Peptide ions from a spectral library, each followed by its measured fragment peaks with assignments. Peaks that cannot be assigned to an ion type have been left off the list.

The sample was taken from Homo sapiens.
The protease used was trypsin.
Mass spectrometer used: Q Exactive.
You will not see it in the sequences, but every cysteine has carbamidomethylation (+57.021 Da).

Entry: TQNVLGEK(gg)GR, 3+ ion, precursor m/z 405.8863
101.0713|42 (imm. Q)
102.0552|118 (imm. E)
175.1185|124 (y1)
186.1233|478 (internal NV-28)
212.1021|59 (b2-18)
214.1176|180 (internal NV)
230.1127|420 (b2)
232.1398|286 (y2)
243.1098|59 (internal QN)
302.1635|64 (y4^2)
327.1293|49 (b3-17)
344.1565|282 (b3)
415.2283|116 (a4)
426.1933|47 (b4-17)
443.2220|164 (b4)
474.2774|341 (y3)
603.3201|244 (y4)
642.3277|63 (y5-18)
660.3412|1000 (y5)
773.4240|333 (y6)
872.4931|50 (y7)
Confidence: 0.99